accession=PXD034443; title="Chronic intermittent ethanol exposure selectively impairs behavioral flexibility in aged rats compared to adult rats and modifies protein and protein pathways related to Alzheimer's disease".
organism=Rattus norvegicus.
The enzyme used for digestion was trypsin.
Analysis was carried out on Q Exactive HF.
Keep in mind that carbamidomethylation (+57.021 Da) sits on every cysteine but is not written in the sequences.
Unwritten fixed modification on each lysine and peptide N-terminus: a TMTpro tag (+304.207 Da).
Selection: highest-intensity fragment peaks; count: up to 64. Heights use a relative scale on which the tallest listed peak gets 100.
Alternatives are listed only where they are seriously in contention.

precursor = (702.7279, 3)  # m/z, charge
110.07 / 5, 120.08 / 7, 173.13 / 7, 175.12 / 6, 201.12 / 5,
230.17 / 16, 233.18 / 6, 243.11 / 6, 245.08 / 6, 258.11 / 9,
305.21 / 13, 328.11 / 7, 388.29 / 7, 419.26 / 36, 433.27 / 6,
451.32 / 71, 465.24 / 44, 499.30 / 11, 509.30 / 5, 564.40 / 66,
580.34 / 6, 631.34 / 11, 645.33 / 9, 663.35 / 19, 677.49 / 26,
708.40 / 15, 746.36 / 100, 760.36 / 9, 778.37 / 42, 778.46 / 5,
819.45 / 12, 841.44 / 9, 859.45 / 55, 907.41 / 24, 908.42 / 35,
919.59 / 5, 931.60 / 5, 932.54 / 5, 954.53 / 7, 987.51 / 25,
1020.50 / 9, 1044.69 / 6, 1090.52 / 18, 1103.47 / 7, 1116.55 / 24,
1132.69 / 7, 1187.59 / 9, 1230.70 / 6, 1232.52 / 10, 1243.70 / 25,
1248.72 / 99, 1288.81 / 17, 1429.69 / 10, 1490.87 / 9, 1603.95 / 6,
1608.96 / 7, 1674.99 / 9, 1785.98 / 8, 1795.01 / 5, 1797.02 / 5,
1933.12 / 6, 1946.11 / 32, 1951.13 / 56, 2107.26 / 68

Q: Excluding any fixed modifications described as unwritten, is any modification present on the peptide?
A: None.

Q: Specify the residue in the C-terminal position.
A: It is lysine (K).

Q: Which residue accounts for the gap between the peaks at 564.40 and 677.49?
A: It works out to 113.09, which fits leucine or isoleucine (L/I) (residue mass 113.08).

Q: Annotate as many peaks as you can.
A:
y1+	451.32
y2+	564.40
y3+	677.49
y5+	919.59
b1+	419.26
b3+	631.34
b4+	746.36
b5+	859.45
b6+	987.51
b7+	1116.55
b8+	1187.59
b10+	1429.69
y8-NH3+	1230.70
b5-H2O+	841.44
internal-PDD	328.11
intact tag	305.21

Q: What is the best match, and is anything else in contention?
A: NPDDLQEANQLIK (prob. 99%)